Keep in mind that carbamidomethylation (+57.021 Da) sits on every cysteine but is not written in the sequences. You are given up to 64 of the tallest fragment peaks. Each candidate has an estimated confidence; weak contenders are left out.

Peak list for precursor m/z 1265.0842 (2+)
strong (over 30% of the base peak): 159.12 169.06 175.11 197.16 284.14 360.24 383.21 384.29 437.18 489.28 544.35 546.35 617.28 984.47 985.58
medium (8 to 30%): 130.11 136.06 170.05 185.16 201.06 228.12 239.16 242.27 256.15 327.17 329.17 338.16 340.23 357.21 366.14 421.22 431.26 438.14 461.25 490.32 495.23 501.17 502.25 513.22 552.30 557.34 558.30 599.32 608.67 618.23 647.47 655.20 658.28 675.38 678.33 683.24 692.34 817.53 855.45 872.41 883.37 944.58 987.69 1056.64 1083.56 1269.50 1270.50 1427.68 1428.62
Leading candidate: WPVYEQSLVGTWVTAEMDMMR
Estimated confidence: firm, 99%
Formula: C113H169N27O33S3
Calculated mass: 2528.1538 Da
Precursor mass error: +0.0 ppm
Cleavages seen: 13 of 20
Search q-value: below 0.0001
Measured neutral mass: 2528.154 Da
Order not shown by the fragments: W1-P2, Q6-V9, G10-T11, A15-E16
Peak identities: 175.11 y1; 437.18 y3; 552.30 y4; 683.24 y5; 883.37 y7; 984.47 y8; 1083.56 y9; 1269.50 y10; 1427.68 y12; 284.14 b2; 383.21 b3; 546.35 b4; 675.38 b5; 872.41 b7-H2O; 256.15 a2; 136.06 imm(Y); 438.14 y3 isotope; 1270.50 y10 isotope; 1428.62 y12 isotope

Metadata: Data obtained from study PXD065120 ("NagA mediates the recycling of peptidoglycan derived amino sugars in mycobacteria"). The sample analysed here came from Mycolicibacterium smegmatis. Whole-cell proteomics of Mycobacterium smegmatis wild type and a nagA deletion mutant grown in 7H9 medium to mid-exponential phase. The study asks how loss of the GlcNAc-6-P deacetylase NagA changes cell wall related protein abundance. Cells grown in 7H9 to OD600 0.8, lysed by lysozyme, bead-beating and sonication; proteins run briefly on SDS-PAGE, in-gel trypsin digestion; nanoLC on Orbitrap Fusion, HCD, label-free. Enzyme: trypsin. The measurements were made on Orbitrap Fusion. Fragment tolerance: 0.5 m/z.